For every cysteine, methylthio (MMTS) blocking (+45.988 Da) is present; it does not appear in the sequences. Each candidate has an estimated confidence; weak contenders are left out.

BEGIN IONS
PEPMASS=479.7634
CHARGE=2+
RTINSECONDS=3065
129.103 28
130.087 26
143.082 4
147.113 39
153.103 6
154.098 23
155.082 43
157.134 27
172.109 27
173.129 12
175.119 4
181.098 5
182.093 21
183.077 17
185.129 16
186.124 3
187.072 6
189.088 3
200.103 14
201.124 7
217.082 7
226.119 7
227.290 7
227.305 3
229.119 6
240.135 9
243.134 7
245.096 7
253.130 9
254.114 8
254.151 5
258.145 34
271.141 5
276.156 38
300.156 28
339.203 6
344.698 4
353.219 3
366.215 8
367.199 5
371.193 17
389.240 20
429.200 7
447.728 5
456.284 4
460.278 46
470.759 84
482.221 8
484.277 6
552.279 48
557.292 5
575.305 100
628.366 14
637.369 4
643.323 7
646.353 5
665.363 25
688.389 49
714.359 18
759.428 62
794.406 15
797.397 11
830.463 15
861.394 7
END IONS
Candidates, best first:
#1 QAALDALEK (0.99)
Mods: none
Error: -0.9 ppm
Matched intensity: 79%
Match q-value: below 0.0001
Observed mass: 957.512 Da
Residues the ladder does not order: none
Peaks accounted for:
y_1: 147.11
y_2: 276.16
y_3: 389.24
y_4: 460.28
y_5: 575.31
y_6: 688.39
y_6++: 344.70
y_7: 759.43
y_8: 830.46
b_2: 200.10
b_3: 271.14
y_1-H2O: 129.10
y_1-NH3: 130.09
y_2-H2O: 258.15
y_5-H2O: 557.29
b_2-H2O: 182.09
b_2-NH3: 183.08
b_3-H2O: 253.13
b_3-NH3: 254.11
b_4-H2O: 366.22
b_4-NH3: 367.20
b_5-NH3: 482.22
b_6-H2O: 552.28
b_7-H2O: 665.36
b_8-H2O: 794.41
a_2: 172.11
prec-H2O++: 470.76
AA internal: 143.08
AL-CO internal: 157.13
AL internal: 185.13
DA internal: 187.07
LD-CO internal: 201.12
LD internal: 229.12
LE internal: 243.13
ALD internal: 300.16
AALD internal: 371.19
DALE internal: 429.20

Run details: Species of origin: Arabidopsis thaliana. Experimental condition: strain: Col-0; material: seedlings, 7-day-old; extract: streptavidin pull-down of biotinylated proteins, on-bead trypsin digest. The proteins had been digested by trypsin. Run on Orbitrap Exploris 480, fragmented with HCD.